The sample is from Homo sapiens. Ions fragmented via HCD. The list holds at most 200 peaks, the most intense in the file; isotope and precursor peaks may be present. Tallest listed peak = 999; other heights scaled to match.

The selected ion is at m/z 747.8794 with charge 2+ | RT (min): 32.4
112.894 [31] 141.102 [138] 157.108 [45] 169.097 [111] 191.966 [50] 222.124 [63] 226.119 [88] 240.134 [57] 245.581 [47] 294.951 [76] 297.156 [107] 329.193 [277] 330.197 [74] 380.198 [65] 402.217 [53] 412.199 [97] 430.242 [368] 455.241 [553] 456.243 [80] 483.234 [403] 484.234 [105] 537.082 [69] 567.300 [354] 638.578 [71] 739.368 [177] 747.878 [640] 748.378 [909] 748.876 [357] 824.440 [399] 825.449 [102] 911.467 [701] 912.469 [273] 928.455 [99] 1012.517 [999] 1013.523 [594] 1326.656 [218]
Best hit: APAGWTSGSLHTGPR 99%
Modified residues: none
Calculated mass: 1493.7375 Da
Bond coverage: 9 of 14
Neutral mass: 1493.744 Da
Residues whose order the peaks leave open: A1-P2, G8-L10, G13-R15
Annotation: 329.193 = y3 | 430.242 = y4 | 567.300 = y5 | 824.440 = y8 | 911.467 = y9 | 1012.517 = y10 | 1326.656 = y13 | 169.097 = b2 | 240.134 = b3 | 297.156 = b4 | 483.234 = b5 | 928.455 = b10 | 157.108 = y1-H2O | 222.124 = b3-H2O | 141.102 = a2 | 455.241 = a5 | 739.368 = precursor-NH3++ | 747.878 = precursor++ | 226.119 = internal-PAG | 412.199 = internal-PAGW | 330.197 = y3 isotope | 456.243 = a5 isotope | 484.234 = b5 isotope | 748.378 = precursor++ isotope | 748.876 = precursor++ 2nd isotope | 825.449 = y8 isotope | 912.469 = y9 isotope | 1013.523 = y10 isotope